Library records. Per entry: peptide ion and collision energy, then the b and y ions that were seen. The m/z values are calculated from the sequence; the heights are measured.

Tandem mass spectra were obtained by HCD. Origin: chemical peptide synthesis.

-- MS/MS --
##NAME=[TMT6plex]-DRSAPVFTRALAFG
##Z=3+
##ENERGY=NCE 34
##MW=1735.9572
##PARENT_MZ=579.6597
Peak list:
* (223.108,100) [y2]
* (251.153,63) [b2^2+]
* (294.669,51) [b3^2+]
* (330.187,46) [b4^2+]
* (345.197,20) [b1]
* (378.714,22) [b5^2+]
* (428.248,23) [b6^2+]
* (501.782,28) [b7^2+]
* (696.891,29) [y13^2+]
* (722.417,31) [b11^2+]
* (735.415,60) [y7]
* (757.936,69) [b12^2+]
* (882.483,62) [y8]
* (981.552,18) [y9]
* (1078.604,57) [y10]
* (1236.674,14) [y12]

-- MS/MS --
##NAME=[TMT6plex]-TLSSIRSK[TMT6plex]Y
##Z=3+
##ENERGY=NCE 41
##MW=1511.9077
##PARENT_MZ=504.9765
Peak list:
* (182.081,6) [y1]
* (331.218,31) [b1]
* (391.740,2) [y4^2+]
* (444.302,35) [b2]
* (448.282,3) [y5^2+]
* (487.795,4) [b7^2+]
* (491.798,5) [y6^2+]
* (531.334,52) [b3]
* (535.314,11) [y7^2+]
* (539.339,29) [y2]
* (591.856,18) [y8^2+]
* (618.366,100) [b4]
* (626.371,85) [y3]
* (731.450,16) [b5]
* (782.472,4) [y4]
* (887.551,3) [b6]
* (974.583,9) [b7]
* (982.588,4) [y6]
* (1069.620,4) [y7]

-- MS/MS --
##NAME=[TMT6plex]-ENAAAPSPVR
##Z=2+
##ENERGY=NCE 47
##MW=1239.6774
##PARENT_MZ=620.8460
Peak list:
* (175.119,100) [y1]
* (274.187,1) [y2]
* (359.213,24) [b1]
* (371.240,12) [y3]
* (458.272,3) [y4]
* (473.256,28) [b2]
* (544.293,50) [b3]
* (555.325,15) [y5]
* (615.330,72) [b4]
* (626.362,8) [y6]
* (686.367,59) [b5]
* (697.399,8) [y7]
* (768.436,8) [y8]
* (783.420,3) [b6]
* (870.452,10) [b7]
* (882.479,14) [y9]

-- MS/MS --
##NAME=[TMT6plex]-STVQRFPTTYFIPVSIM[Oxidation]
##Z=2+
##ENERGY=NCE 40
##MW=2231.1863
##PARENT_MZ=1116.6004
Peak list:
* (166.053,74) [y1]
* (279.137,19) [y2]
* (317.202,9) [b1]
* (366.169,7) [y3]
* (418.250,11) [b2]
* (517.318,13) [b3]
* (562.291,9) [y5]
* (573.827,4) [b8^2+]
* (624.351,31) [b9^2+]
* (645.377,12) [b4]
* (705.883,100) [b10^2+]
* (779.417,96) [b11^2+]
* (801.478,14) [b5]
* (835.959,27) [b12^2+]
* (884.485,5) [b13^2+]
* (934.019,4) [b14^2+]
* (948.546,3) [b6]
* (1247.695,7) [b9]
* (1410.758,12) [b10]
* (1557.826,15) [b11]

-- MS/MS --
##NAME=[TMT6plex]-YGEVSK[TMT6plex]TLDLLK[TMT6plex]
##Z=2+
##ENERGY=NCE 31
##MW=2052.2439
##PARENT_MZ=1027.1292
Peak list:
* (376.276,63) [y1]
* (393.234,16) [b1]
* (450.255,6) [b2]
* (489.360,16) [y2]
* (579.298,22) [b3]
* (602.444,100) [y3]
* (644.934,5) [y7^2+]
* (678.366,16) [b4]
* (688.450,10) [y8^2+]
* (717.471,12) [y4]
* (726.411,47) [b9^2+]
* (737.984,13) [y9^2+]
* (765.398,9) [b5]
* (782.953,15) [b10^2+]
* (802.505,4) [y10^2+]
* (830.555,10) [y5]
* (831.016,17) [y11^2+]
* (839.495,26) [b11^2+]
* (931.603,16) [y6]
* (1122.656,13) [b6]
* (1223.704,12) [b7]
* (1288.860,7) [y7]
* (1336.788,7) [b8]
* (1375.892,16) [y8]
* (1451.815,65) [b9]
* (1474.961,8) [y9]
* (1564.899,12) [b10]
* (1604.004,3) [y10]
* (1661.025,8) [y11]
* (1677.983,17) [b11]

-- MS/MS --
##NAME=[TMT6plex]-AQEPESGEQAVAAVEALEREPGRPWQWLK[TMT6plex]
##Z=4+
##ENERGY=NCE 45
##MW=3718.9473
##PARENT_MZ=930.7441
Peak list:
* (301.207,36) [b1]
* (376.276,47) [y1]
* (429.266,42) [b2]
* (489.360,18) [y2]
* (558.308,77) [b3]
* (561.321,1) [y11^3+]
* (655.361,4) [b4]
* (675.439,13) [y3]
* (698.906,9) [y9^2+]
* (763.427,3) [y10^2+]
* (784.404,26) [b5]
* (803.498,5) [y4]
* (841.478,2) [y11^2+]
* (871.436,14) [b6]
* (928.457,15) [b7]
* (931.506,100) [y22^3+]
* (998.060,3) [y14^2+]
* (1057.500,16) [b8]
* (1086.630,10) [y6]
* (1183.153,3) [y18^2+]
* (1185.558,6) [b9]
* (1256.596,4) [b10]
* (1396.805,6) [y9]

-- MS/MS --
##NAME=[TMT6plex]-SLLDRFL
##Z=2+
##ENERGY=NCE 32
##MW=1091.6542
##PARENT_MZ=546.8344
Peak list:
* (132.102,8) [y1]
* (279.170,23) [y2]
* (317.202,13) [b1]
* (407.753,100) [b5^2+]
* (430.286,22) [b2]
* (435.271,70) [y3]
* (481.287,19) [b6^2+]
* (543.370,31) [b3]
* (550.298,5) [y4]
* (658.397,81) [b4]
* (663.382,10) [y5]
* (776.466,11) [y6]

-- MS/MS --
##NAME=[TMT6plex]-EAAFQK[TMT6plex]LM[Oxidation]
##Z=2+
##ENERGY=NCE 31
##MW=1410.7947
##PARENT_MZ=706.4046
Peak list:
* (166.053,3) [y1]
* (279.137,2) [y2]
* (359.213,43) [b1]
* (430.250,28) [b2]
* (501.287,30) [b3]
* (567.340,75) [b6^2+]
* (623.882,100) [b7^2+]
* (636.395,7) [y3]
* (648.355,16) [b4]
* (764.454,7) [y4]
* (776.414,15) [b5]
* (911.522,6) [y5]
* (982.559,6) [y6]
* (1053.596,6) [y7]

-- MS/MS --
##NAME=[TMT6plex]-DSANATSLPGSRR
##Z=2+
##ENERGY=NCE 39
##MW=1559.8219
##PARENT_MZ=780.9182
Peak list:
* (175.119,100) [y1]
* (331.220,4) [y2]
* (345.197,28) [b1]
* (432.229,10) [b2]
* (475.274,6) [y4]
* (503.266,9) [b3]
* (572.326,10) [y5]
* (608.823,53) [y12^2+]
* (617.309,18) [b4]
* (688.346,14) [b5]
* (693.862,23) [b12^2+]
* (789.394,11) [b6]
* (873.490,2) [y8]
* (876.426,19) [b7]
* (944.527,3) [y9]
* (989.510,18) [b8]
* (1216.639,4) [y12]
* (1230.616,2) [b11]
* (1386.718,8) [b12]

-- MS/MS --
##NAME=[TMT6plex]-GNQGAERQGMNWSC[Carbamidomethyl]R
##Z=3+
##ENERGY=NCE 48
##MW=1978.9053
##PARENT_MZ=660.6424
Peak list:
* (168.078,8) [y2^2+]
* (175.119,100) [y1]
* (287.192,26) [b1]
* (335.150,23) [y2]
* (401.235,58) [b2]
* (422.182,39) [y3]
* (471.751,11) [b7^2+]
* (529.293,33) [b3]
* (564.291,16) [b9^2+]
* (586.315,66) [b4]
* (597.766,6) [y9^2+]
* (608.261,20) [y4]
* (629.812,10) [b10^2+]
* (657.352,35) [b5]
* (686.833,29) [b11^2+]
* (722.304,17) [y5]
* (786.394,23) [b6]
* (853.344,8) [y6]
* (910.366,21) [y7]
* (1038.424,11) [y8]

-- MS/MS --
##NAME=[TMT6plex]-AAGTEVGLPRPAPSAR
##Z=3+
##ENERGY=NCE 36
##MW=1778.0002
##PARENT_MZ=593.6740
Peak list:
* (175.119,89) [y1]
* (246.156,5) [y2]
* (299.669,3) [y6^2+]
* (301.207,24) [b1]
* (333.188,1) [y3]
* (372.244,12) [b2]
* (426.246,19) [y8^2+]
* (429.266,8) [b3]
* (430.241,12) [y4]
* (482.788,4) [y9^2+]
* (501.278,4) [y5]
* (511.299,7) [y10^2+]
* (530.314,20) [b4]
* (560.833,87) [y11^2+]
* (591.346,28) [b10^2+]
* (598.331,81) [y6]
* (625.354,4) [y12^2+]
* (639.872,1) [b11^2+]
* (659.356,100) [b5]
* (675.391,25) [b12^2+]
* (704.389,27) [y14^2+]
* (739.907,43) [y15^2+]
* (754.432,4) [y7]
* (758.425,24) [b6]
* (767.433,29) [b14^2+]
* (802.952,48) [b15^2+]
* (815.446,96) [b7]
* (851.485,5) [y8]
* (928.530,29) [b8]
* (964.569,1) [y9]
* (1025.583,1) [b9]

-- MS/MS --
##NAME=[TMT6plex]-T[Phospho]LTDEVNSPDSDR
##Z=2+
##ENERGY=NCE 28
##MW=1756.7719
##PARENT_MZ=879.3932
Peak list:
* (175.119,79) [y1]
* (290.146,6) [y2]
* (377.178,100) [y3]
* (411.184,64) [b1]
* (492.205,3) [y4]
* (524.268,10) [b2]
* (589.258,27) [y5]
* (625.316,3) [b3]
* (676.290,20) [y6]
* (740.343,37) [b4]
* (790.333,27) [y7]
* (869.385,16) [b5]
* (889.401,32) [y8]
* (968.454,15) [b6]
* (1018.444,62) [y9]
* (1082.497,8) [b7]
* (1133.471,23) [y10]
* (1169.529,7) [b8]
* (1234.518,30) [y11]
* (1347.602,43) [y12]
* (1381.609,17) [b10]
* (1468.641,3) [b11]
* (1583.668,10) [b12]